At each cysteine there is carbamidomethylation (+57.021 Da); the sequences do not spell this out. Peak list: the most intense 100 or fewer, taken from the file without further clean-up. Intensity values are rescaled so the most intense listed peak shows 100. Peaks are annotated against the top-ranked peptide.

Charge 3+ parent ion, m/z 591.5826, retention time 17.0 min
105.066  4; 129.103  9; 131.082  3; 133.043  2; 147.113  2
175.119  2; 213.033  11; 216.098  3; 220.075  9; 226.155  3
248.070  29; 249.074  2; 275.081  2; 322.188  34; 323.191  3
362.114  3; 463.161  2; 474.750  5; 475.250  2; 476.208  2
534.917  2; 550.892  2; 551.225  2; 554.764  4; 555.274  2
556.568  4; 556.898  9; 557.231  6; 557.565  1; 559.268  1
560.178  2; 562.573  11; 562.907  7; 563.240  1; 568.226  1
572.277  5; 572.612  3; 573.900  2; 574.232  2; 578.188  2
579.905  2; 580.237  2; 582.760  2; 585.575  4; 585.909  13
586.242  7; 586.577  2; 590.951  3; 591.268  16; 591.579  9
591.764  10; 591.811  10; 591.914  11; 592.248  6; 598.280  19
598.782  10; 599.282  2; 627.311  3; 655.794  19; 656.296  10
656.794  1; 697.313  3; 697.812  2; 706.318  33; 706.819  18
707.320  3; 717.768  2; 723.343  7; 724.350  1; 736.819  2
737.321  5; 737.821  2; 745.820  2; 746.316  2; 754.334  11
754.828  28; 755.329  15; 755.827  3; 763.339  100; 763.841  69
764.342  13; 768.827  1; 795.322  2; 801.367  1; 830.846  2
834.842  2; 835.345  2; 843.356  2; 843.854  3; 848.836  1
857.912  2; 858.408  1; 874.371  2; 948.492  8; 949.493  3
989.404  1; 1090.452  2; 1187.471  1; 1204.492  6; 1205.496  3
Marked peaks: y1 (175.119), y2 (322.188), y6 (723.343), y8 (948.492), y8 2+ (474.750), y9 2+ (554.764), y10 2+ (598.280), y11 2+ (655.794), y12 2+ (706.318), y13 2+ (763.339), y14 2+ (843.356), y14 3+ (562.573), b2 (248.070), b3 (362.114), b4 (463.161), b5 (578.188), y12-H2O 2+ (697.313), y13-H2O 2+ (754.334), y13-NH3 2+ (754.828), y14-NH3 2+ (834.842), b5-H2O (560.178), b13-NH3 2+ (717.768), a2 (220.075), prec-H2O 3+ (585.575), prec-NH3 3+ (585.909), prec 3+ (591.579), int(NT) (216.098), int(PK) (226.155), int(CN) (275.081), int(PKGTQD) (627.311), imm C(cam) (133.043), b2 isotope (249.074), y2 isotope (323.191), y8 2+ isotope (475.250), y14 3+ isotope (562.907), y14 3+ 2nd isotope (563.240), prec-NH3 3+ isotope (586.242), prec-NH3 3+ 2nd isotope (586.577), prec 3+ isotope (591.914), prec 3+ 2nd isotope (592.248), y10 2+ isotope (598.782), y10 2+ 2nd isotope (599.282), y11 2+ isotope (656.296), y11 2+ 2nd isotope (656.794), y12-H2O 2+ isotope (697.812), y12 2+ isotope (706.819), y12 2+ 2nd isotope (707.320), y6 isotope (724.350), y13-NH3 2+ isotope (755.329), y13-NH3 2+ 2nd isotope (755.827), y13 2+ isotope (763.841), y13 2+ 2nd isotope (764.342), y14-NH3 2+ isotope (835.345), y14 2+ isotope (843.854), y8 isotope (949.493)
Proposed peptide: SCNTDSCPKGTQDFR, probability 99%
Monoisotopic mass: 1771.7254 Da

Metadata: Experimental condition: run type: standard. Fragmentation mode: HCD. Material: synthetic peptides.